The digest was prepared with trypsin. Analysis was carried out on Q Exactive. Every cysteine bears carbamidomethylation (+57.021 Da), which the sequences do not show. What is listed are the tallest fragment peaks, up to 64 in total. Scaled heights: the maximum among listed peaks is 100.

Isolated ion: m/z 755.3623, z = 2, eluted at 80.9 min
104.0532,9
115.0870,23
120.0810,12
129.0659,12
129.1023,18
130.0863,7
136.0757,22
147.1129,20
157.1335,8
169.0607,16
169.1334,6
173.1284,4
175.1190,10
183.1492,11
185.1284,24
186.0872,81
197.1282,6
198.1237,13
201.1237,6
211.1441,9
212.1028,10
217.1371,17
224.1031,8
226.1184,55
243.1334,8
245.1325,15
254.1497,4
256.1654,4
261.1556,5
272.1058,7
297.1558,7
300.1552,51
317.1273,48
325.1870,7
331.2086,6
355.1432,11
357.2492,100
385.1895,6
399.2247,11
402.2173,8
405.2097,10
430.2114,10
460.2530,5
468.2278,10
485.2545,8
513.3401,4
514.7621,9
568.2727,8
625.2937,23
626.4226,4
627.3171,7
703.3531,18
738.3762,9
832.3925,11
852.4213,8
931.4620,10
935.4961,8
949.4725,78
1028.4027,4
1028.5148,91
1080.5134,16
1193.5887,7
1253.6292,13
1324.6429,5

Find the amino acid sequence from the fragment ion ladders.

Neutral precursor mass: 1508.710 Da, from m/z 755.3623 at charge 2+.

From a start of water plus a proton (19.018), the y ions read from the C-terminal end:
y1 147.1129: +128.0951 = K
y2 261.1556: +114.0427 = N
y4 405.2097: +144.0541 = tentatively G + S, order unknown
y5 568.2727: +163.0630 = Y
y6 625.2937: +57.0210 = G
y7 738.3762: +113.0825 = L/I
y8 852.4213: +114.0451 = N
y9 949.4725: +97.0512 = P
y10 1080.5134: +131.0409 = M
y11 1193.5887: +113.0753 = L/I
y12 1324.6429: +131.0542 = M
Beyond the last y ion, up to the whole peptide (MH+): 185.07 = tentatively A + N, or G + Q, order unknown

The b series goes from the N-terminus, and its starting value is a proton (1.007):
b2 186.0872: +185.0799 = tentatively A + N, or G + Q, order unknown
b3 317.1273: +131.0401 = M
b4 430.2114: +113.0841 = L/I

These singly charged ions give only part of the sequence: [185.0799]MLMPNLGY[144.0541]NK. Mass does not tell L from I, so L stands for either.

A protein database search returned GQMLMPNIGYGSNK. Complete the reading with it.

185.0799 = GQ (calculated 185.080)
144.0541 = GS (calculated 144.053)
Calculated mass 1508.712 Da; observed 1508.710 Da.

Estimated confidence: 0.99
Ion assignments:
- 186.0872: b(2)
- 949.4725: y(9)
- 317.1273: b(3)
- 625.2937: y(6)
- 136.0757: imm Y
- 147.1129: y(1)
- 129.1023: y(1)-H2O
- 169.0607: b(2)-NH3
- 1080.5134: y(10)
- 931.4620: y(9)-H2O
- 405.2097: y(4)
- 430.2114: b(4)
- 738.3762: y(7)
- 104.0532: imm M
- 402.2173: a(4)
- 852.4213: y(8)
- 568.2727: y(5)
- 130.0863: y(1)-NH3
- 325.1870: internal PNI
- 1193.5887: y(11)
- 261.1556: y(2)
- 1324.6429: y(12)
Probably mixed in: LAAPQPVEGWEGVR [z=2] - y(1) 175.1190, b(2) 185.1284, b(3) 256.1654, y(3) 331.2086, y(4) 460.2530, y(6) 703.3531, y(7) 832.3925, y(9) 1028.5148, y(11) 1253.6292